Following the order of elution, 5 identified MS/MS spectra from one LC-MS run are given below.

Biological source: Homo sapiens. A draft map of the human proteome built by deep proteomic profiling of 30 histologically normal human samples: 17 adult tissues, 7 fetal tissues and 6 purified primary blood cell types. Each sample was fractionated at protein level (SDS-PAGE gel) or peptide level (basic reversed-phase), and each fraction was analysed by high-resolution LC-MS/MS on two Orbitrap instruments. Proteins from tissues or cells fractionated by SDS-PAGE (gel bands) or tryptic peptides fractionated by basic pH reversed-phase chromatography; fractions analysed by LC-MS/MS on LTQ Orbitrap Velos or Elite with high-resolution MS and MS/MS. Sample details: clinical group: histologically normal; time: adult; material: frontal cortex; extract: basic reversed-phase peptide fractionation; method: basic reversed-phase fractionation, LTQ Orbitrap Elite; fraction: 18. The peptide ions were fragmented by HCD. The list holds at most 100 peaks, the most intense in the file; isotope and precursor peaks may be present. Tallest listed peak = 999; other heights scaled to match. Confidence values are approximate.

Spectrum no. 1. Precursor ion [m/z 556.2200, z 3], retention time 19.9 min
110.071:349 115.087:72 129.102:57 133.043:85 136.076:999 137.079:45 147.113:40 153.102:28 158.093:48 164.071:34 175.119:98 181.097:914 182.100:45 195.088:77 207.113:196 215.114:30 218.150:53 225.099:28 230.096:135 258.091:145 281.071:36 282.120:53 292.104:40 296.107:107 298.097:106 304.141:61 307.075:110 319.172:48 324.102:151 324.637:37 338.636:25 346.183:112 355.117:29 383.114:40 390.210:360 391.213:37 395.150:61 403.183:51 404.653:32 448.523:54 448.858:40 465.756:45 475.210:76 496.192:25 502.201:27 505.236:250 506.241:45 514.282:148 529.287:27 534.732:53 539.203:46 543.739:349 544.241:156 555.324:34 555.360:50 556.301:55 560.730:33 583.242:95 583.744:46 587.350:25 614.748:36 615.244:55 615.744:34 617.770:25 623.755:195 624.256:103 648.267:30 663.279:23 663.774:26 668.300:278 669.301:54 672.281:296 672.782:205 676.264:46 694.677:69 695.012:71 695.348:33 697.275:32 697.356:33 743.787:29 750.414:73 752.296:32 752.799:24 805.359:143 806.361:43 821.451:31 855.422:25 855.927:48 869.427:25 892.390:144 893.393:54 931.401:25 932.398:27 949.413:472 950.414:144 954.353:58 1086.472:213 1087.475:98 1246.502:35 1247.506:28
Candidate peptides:
- YC[Carbamidomethyl]PC[Carbamidomethyl]HGSHYDASGR (99%)
Annotation:
- Imm-H, 110.07
- Imm-C(cam), 133.04
- Imm-Y, 136.08
- Imm-Y 13C, 137.08
- y1-NH3, 158.09
- y1, 175.12
- internal HG, 195.09
- y2-NH3, 215.11
- internal SH, 225.10
- internal C[Carbamidomethyl]P-CO, 230.10
- internal C[Carbamidomethyl]P, 258.09
- internal HGS, 282.12
- a2, 296.11
- internal C[Carbamidomethyl]H, 298.10
- y3, 319.17
- b2, 324.10
- internal C[Carbamidomethyl]HG, 355.12
- y4, 390.21
- y4 13C, 391.21
- internal PC[Carbamidomethyl]H, 395.15
- y7 2+, 403.18
- y12 3+, 448.52
- y12 3+ 13C, 448.86
- y9 2+, 475.21
- y5, 505.24
- y5 13C, 506.24
- y10-H2O 2+, 534.73
- internal PC[Carbamidomethyl]HGS, 539.20
- y10 2+, 543.74
- y10 2+ 13C, 544.24
- y11-H2O 2+, 614.75
- y11-NH3 2+, 615.24
- y11-NH3 2+ 13C, 615.74
- y11 2+, 623.76
- y11 2+ 13C, 624.26
- y12-H2O 2+, 663.28
- y12-NH3 2+, 663.77
- y6, 668.30
- y6 13C, 669.30
- y12 2+, 672.28
- y12 2+ 13C, 672.78
- internal PC[Carbamidomethyl]HGSH, 676.26
- y13-NH3 2+, 743.79
- y13 2+, 752.30
- y13 2+ 13C, 752.80
- y7, 805.36
- y7 13C, 806.36
- y8, 892.39
- y8 13C, 893.39
- y9-H2O, 931.40
- y9-H2O 13C, 932.40
- y9, 949.41
- y9 13C, 950.41
- y10, 1086.47
- y10 13C, 1087.48
- y11, 1246.50
- y11 13C, 1247.51

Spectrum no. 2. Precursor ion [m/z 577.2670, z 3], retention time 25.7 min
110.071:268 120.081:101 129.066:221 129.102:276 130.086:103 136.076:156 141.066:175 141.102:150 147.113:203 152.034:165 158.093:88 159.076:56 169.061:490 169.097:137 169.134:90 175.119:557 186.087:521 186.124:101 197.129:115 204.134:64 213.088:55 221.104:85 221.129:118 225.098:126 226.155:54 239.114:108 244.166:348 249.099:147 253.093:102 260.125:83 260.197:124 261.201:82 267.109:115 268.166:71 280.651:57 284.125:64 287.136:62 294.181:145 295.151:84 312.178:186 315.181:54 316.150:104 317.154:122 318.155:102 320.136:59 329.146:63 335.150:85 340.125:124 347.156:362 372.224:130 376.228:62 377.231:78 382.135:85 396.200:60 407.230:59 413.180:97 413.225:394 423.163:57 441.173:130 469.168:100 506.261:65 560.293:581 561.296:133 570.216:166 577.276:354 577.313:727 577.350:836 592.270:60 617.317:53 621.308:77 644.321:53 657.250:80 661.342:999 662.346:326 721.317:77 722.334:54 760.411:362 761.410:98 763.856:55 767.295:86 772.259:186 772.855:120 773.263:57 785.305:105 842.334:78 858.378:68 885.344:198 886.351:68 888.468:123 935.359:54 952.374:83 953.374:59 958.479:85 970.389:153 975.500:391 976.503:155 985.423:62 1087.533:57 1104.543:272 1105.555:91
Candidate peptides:
- GQTSDHESQVTFTHR (99%)
From protein: Tenascin-R (TNR, Q92752)
Annotation:
- Imm-H, 110.07
- Imm-F, 120.08
- a2, 158.09
- b2-NH3, 169.06
- y1, 175.12
- b2, 186.09
- internal TH-H2O, 221.10
- internal DH-CO, 225.10
- internal TH, 239.11
- internal HE-H2O, 249.10
- internal DH, 253.09
- internal HE, 267.11
- y4 2+, 280.65
- b3, 287.14
- y2-NH3, 295.15
- y2, 312.18
- internal SDH, 340.13
- internal DHE, 382.14
- y3-NH3, 396.20
- y3, 413.23
- internal TSDH, 441.17
- internal SDHE, 469.17
- y4, 560.29
- y4 13C, 561.30
- y10 2+, 621.31
- y5-NH3, 644.32
- y5, 661.34
- y5 13C, 662.35
- y12 2+, 722.33
- y6, 760.41
- y6 13C, 761.41
- y13-H2O 2+, 763.86
- y13 2+, 772.86
- b8, 842.33
- y7, 888.47
- b9-H2O, 952.37
- b9-H2O 13C, 953.37
- y8-NH3, 958.48
- b9, 970.39
- y8, 975.50
- y8 13C, 976.50
- y9, 1104.54
- y9 13C, 1105.56

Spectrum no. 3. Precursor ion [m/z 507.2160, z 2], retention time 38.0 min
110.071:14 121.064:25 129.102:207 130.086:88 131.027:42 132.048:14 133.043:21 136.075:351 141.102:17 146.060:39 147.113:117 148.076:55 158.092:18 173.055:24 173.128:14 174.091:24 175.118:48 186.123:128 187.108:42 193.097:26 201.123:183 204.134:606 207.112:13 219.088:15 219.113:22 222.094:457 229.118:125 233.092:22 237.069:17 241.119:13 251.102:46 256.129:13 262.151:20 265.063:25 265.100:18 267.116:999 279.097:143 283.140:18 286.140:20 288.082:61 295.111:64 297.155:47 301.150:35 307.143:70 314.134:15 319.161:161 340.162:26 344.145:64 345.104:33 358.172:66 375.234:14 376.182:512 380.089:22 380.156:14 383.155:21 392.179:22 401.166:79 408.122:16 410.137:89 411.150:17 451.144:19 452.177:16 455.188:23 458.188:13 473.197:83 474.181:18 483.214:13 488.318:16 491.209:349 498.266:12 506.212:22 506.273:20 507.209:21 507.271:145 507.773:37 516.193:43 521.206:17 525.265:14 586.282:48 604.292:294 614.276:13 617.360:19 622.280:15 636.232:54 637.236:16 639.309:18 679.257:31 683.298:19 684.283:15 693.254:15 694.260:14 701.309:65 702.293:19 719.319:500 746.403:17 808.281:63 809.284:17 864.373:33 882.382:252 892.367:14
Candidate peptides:
- MYDLDGDGK (99%)
From protein: Visinin-like protein 1 (VSNL1, P62760)
Annotation:
- y1-H2O, 129.10
- y1-NH3, 130.09
- Imm-Y, 136.08
- y1, 147.11
- internal DG, 173.06
- y2-H2O, 186.12
- y2-NH3, 187.11
- internal DL-CO, 201.12
- y2, 204.13
- internal DL, 229.12
- internal YD-CO, 251.10
- a2, 267.12
- internal YD, 279.10
- internal LDG, 286.14
- internal DGD, 288.08
- b2, 295.11
- y3-H2O, 301.15
- y3, 319.16
- internal DLD, 344.15
- internal DGDG, 345.10
- y4-H2O, 358.17
- y4, 376.18
- internal YDL, 392.18
- internal DLDG, 401.17
- b3, 410.14
- y5-H2O, 473.20
- y5-NH3, 474.18
- y5, 491.21
- internal YDLD, 507.21
- y6-H2O, 586.28
- y6, 604.29
- y7-H2O, 701.31
- y7-NH3, 702.29
- y7, 719.32
- y8-H2O, 864.37
- y8, 882.38

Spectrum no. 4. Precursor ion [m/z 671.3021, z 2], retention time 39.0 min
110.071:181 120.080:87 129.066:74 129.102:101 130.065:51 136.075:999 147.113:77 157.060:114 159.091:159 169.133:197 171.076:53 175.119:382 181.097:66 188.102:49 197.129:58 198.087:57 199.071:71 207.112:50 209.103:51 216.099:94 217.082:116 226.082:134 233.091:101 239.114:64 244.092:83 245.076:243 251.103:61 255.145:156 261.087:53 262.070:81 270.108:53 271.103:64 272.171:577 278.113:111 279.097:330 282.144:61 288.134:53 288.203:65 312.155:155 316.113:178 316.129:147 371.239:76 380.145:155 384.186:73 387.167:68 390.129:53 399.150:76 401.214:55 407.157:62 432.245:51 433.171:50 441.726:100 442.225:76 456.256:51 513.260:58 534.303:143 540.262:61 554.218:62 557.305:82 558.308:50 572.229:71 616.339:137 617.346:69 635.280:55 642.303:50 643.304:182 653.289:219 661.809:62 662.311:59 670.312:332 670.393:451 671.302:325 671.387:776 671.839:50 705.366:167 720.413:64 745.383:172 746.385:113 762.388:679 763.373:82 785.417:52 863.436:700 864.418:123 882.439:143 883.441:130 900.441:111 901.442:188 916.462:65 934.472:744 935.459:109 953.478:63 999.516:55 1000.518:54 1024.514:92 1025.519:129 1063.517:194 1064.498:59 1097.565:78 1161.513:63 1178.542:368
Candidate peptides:
- YN[Deamidated]EATGGNYVPR (90%)
From protein: Tubulin beta-4A chain (TUBB4A, P04350)
Annotation:
- Imm-Y, 136.08
- internal VP-CO, 169.13
- y1, 175.12
- internal VP, 197.13
- internal TGG-H2O, 198.09
- internal TGG, 216.10
- internal N[Deamidated]E-CO, 217.08
- internal N[Deamidated]E, 245.08
- a2, 251.10
- y2-NH3, 255.15
- b2-H2O, 261.09
- b2-NH3, 262.07
- y2, 272.17
- internal NY, 278.11
- b2, 279.10
- internal N[Deamidated]EA, 316.11
- y3, 371.24
- a3, 380.15
- b3-H2O, 390.13
- y4, 534.30
- precursor 2+, 671.30
- y6, 705.37
- y7, 762.39
- y8, 863.44
- y9-H2O, 916.46
- y9, 934.47
- y10, 1063.52
- y11-NH3, 1161.51
- y11, 1178.54

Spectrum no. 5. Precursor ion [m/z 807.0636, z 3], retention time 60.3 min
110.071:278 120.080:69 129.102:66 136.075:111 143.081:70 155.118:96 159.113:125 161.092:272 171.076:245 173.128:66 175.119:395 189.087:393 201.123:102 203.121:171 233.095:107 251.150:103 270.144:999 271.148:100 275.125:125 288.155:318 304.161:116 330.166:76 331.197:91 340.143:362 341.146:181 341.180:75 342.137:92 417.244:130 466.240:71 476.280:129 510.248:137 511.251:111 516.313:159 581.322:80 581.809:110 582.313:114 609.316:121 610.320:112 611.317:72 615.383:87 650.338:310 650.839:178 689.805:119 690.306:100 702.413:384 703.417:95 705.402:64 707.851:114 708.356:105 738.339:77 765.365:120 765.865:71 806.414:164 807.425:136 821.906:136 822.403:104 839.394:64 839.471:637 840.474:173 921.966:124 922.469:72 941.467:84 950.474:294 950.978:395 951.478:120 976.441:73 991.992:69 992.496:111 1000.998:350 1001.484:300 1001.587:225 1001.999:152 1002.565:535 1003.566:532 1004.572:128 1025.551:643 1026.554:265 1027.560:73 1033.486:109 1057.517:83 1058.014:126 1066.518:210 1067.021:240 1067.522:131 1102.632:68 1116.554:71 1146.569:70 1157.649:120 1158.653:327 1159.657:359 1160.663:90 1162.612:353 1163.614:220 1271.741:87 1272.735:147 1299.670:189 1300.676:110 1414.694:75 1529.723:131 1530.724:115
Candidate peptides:
- TSVMTGSLLDDHHWHSVVIER (99%)
From protein: Contactin-associated protein-like 2 (CNTNAP2, Q9UHC6)
Annotation:
- Imm-H, 110.07
- a2, 161.09
- b2-H2O, 171.08
- internal SL-CO, 173.13
- y1, 175.12
- b2, 189.09
- internal SL, 201.12
- internal MT, 233.10
- b3-H2O, 270.14
- b3-H2O 13C, 271.15
- internal HH, 275.13
- b3, 288.16
- y2, 304.16
- y3, 417.24
- internal WHSV, 510.25
- y4, 516.31
- y9 2+, 581.81
- y9 2+ 13C, 582.31
- y5, 615.38
- y10 2+, 650.34
- y10 2+ 13C, 650.84
- y6, 702.41
- y6 13C, 703.42
- y11 2+, 707.85
- y11 2+ 13C, 708.36
- y12 2+, 765.37
- y12 2+ 13C, 765.87
- y13 2+, 821.91
- y13 2+ 13C, 822.40
- y7, 839.47
- y7 13C, 840.47
- y15 2+, 921.97
- y15 2+ 13C, 922.47
- y16-H2O 2+, 941.47
- y16 2+, 950.47
- y16 2+ 13C, 950.98
- y16 2+ 13C2, 951.48
- y17-H2O 2+, 991.99
- y17-H2O 2+ 13C, 992.50
- y17 2+, 1001.00
- y8, 1025.55
- y8 13C, 1026.55
- y8 13C2, 1027.56
- y18-H2O 2+, 1057.52
- y18-NH3 2+, 1058.01
- y18 2+, 1066.52
- y18 2+ 13C, 1067.02
- y18 2+ 13C2, 1067.52
- y9, 1162.61
- y9 13C, 1163.61
- y10, 1299.67
- y10 13C, 1300.68
- y11, 1414.69
- y12, 1529.72
- y12 13C, 1530.72